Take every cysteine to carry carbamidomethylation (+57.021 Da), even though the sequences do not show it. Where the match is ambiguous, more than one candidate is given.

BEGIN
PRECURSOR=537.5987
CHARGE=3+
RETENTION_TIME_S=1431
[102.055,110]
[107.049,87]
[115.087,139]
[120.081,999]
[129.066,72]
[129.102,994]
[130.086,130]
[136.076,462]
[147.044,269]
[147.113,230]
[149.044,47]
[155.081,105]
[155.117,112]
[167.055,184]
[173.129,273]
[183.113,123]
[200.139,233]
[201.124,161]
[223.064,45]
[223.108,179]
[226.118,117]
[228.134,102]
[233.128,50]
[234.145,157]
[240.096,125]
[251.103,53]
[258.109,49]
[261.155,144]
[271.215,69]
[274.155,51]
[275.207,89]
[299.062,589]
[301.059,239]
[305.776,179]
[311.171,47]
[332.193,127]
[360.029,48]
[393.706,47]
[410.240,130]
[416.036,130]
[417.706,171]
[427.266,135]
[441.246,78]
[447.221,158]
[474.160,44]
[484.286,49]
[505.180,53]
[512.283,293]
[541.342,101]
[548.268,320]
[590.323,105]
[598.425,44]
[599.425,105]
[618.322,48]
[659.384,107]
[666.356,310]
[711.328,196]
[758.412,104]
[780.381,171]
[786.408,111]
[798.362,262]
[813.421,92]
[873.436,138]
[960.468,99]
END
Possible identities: {"[+26.0157]-KTGQAPGFSYTDANK": "80%"}
Observed mass: 1609.774 Da
Ions assigned: imm(F) = 120.081, y1-H2O+ = 129.102, y1-NH3+ = 130.086, imm(Y) = 136.076, y1+ = 147.113, b1+ = 155.117, APG internal = 226.118, y2+ = 261.155, y3+ = 332.193, b4+ = 441.246, y4+ = 447.221, a5+ = 484.286, b5+ = 512.283, y5+ = 548.268, b7+ = 666.356, y6+ = 711.328, y7+ = 798.362, b8+ = 813.421

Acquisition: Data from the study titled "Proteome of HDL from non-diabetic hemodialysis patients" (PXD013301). Source species: Homo sapiens. Sample details: material: HDL from plasma; clinical group: healthy control (potential kidney donor). Protease: trypsin. Acquisition instrument: Q Exactive.